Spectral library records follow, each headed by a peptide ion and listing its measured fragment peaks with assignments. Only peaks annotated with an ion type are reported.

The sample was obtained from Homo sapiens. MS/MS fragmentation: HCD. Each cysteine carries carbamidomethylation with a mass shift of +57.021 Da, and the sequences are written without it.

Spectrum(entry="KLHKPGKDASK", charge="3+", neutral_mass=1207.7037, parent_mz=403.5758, mzs=np.array([101.108,110.072,129.102,130.086,147.113,216.134,223.155,224.176,225.160,234.145,242.187,245.660,251.150,254.174,266.161,283.177,305.182,342.687,351.692,361.238,362.220,379.245,395.260,397.573,397.900,406.733,415.739,420.209,452.772,469.243,475.265,484.270,507.338,523.289,531.806,540.812,548.308,605.327,684.370,702.378,812.456,830.473]), intensities=np.array([5,39,100,16,20,1,5,4,4,5,5,9,28,4,30,6,10,4,24,2,1,14,2,10,56,1,4,10,3,6,4,29,7,4,12,36,4,11,12,66,2,13]), label=["a1","Imm-H","y1-H2O","y1-NH3","y1","y2-H2O","internal-LH-CO","b2-H2O","b2-NH3","y2","b2","b4-NH3++","internal-LH","b4++","internal-HK","internal-KPG","y3","y7-H2O++","y7++","b3-H2O","b3-NH3","b3","b7++","p-H2O+++","p-NH3+++","y8-H2O++","y8++","y4","b8++","internal-PGKDA","y9-H2O++","y9++","b4","b10-NH3++","b10++","y10++","y5","y6","y7-H2O","y7","y8-H2O","y8"])
Estimated confidence: very high

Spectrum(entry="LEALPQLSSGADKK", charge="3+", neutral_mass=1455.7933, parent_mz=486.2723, mzs=np.array([129.102,130.086,147.113,157.134,173.129,183.076,185.129,198.124,201.087,201.124,211.144,215.139,225.124,226.119,243.134,244.129,257.197,258.182,275.208,314.171,331.125,339.203,390.236,399.260,411.223,426.235,427.255,458.742,461.272,467.252,506.775,515.780,518.294,524.308,572.321,605.326,624.371,652.366,674.348,692.357,787.430,805.442,915.486,916.474,933.499,1012.536,1030.554]), intensities=np.array([61,17,28,16,12,5,5,12,18,6,5,100,8,62,77,10,5,3,55,54,8,20,9,15,6,4,34,4,3,9,10,78,19,5,6,32,5,10,4,67,3,47,3,11,13,4,37]), label=["y1-H2O","y1-NH3","y1","internal-AL-CO","internal-LS-CO","internal-EA-H2O","internal-AL","internal-PQ-CO","internal-EA","internal-LS","internal-LP","a2","b2-H2O","internal-PQ","b2","internal-DK","y2-H2O","y2-NH3","y2","b3","internal-SGAD","internal-LPQ","y3","a4","internal-EALP","internal-PQLS","b4","y9-NH3++","y4","y9++","y10-H2O++","y10++","y5","b5","y11++","y6","a6","b6","y7-H2O","y7","y8-H2O","y8","y9-H2O","y9-NH3","y9","y10-H2O","y10"])
Estimated confidence: very high

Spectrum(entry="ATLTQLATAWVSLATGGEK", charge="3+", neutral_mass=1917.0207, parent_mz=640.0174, mzs=np.array([101.071,102.056,129.102,130.086,145.097,147.113,155.082,159.092,173.092,173.128,185.128,187.072,187.087,187.108,187.144,197.129,201.125,212.103,215.139,230.112,242.151,258.122,268.165,272.160,276.155,286.179,325.187,333.177,343.199,345.140,359.170,369.212,371.228,387.224,390.198,456.280,491.245,497.273,515.283,544.272,562.282,610.357,628.363,675.366,681.393,699.401,744.390,762.398,782.434,843.453,853.471,861.466,1047.545]), intensities=np.array([5,6,9,5,15,11,8,92,15,21,9,3,11,6,6,9,12,6,6,12,5,6,19,5,3,3,7,11,10,6,3,6,3,6,31,6,41,9,6,6,55,11,7,27,12,3,10,100,11,5,13,30,12]), label=["Imm-Q","Imm-E","y1-H2O","y1-NH3","a2","y1","b2-H2O","Imm-W","b2","internal-SL-CO","internal-LA","internal-GE","y4-NH3++","internal-VS","internal-TL-CO","internal-TL-H2O","internal-SL","internal-TQ-H2O","internal-TL","internal-TQ","internal-QL","internal-AW","b3-H2O","internal-SLA","y2","b3","internal-LTQ-H2O","y3","internal-LTQ","internal-TGGE","internal-TAW","b4-H2O","internal-VSLA","b4","y4","internal-LTQL","y5","b5-H2O","b5","y6-H2O","y6","b6-H2O","b6","y7","b7-H2O","b7","y8-H2O","y8","b8-H2O","y9-H2O","b9-H2O","y9","y10"])
Estimated confidence: very high

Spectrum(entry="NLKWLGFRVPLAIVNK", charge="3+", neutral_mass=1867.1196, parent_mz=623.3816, mzs=np.array([120.080,129.101,130.085,147.112,159.090,200.138,228.132,243.143,244.127,261.154,282.179,339.200,343.194,360.221,542.307,547.665,548.001,607.377,617.702,663.914,664.412,698.417,748.438,754.479,754.949,756.952,820.999,821.500]), intensities=np.array([55,100,18,26,13,54,14,4,14,33,4,5,2,10,6,4,4,7,4,7,9,10,4,4,5,20,10,12]), label=["Imm-F","y1-H2O","y1-NH3","y1","Imm-W","a2","b2","y2-H2O","y2-NH3","y2","internal-PLA","b3-NH3","y3-NH3","y3","b4","y14+++","y14+++ iso1","y11++","p-NH3+++","y12++","y12++ iso1","b12++","y13-NH3++","y7","b13++","y13++","y14++","y14++ iso1"])
Estimated confidence: very high

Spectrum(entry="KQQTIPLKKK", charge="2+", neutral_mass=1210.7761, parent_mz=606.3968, mzs=np.array([101.071,101.108,129.102,130.086,147.112,211.144,239.150,240.135,257.125,257.160,257.197,275.207,339.238,368.196,385.221,385.295,403.305,467.336,486.275,524.338,524.835,525.333,533.344,533.838,542.348,581.341,582.331,596.420,597.393,597.888,599.350,613.439,726.524,809.486,827.573,920.566,937.591,938.598,955.628,1048.644,1065.675,1066.662,1083.692]), intensities=np.array([2,6,100,2,13,3,10,14,2,10,11,25,14,1,2,1,6,8,2,2,5,6,24,15,11,9,8,1,9,20,19,36,3,10,10,2,11,20,22,1,7,9,13]), label=["Imm-Q","a1","y1-H2O","y1-NH3","y1","internal-IP","b2-H2O","b2-NH3","internal-QQ","b2","y2-H2O","y2","internal-PLK","b3-NH3","b3","y3-H2O","y3","internal-PLKK","b4","b9-H2O++","b9-NH3++","b9-NH3++ iso1","b9++","y9-NH3++","y9++","b5-H2O","b5-NH3","y5-NH3","p-H2O++","p-NH3++","b5","y5","y6","b7","y7","b8-NH3","b8","y8-NH3","y8","b9-NH3","b9","y9-NH3","y9"])
Estimated confidence: very high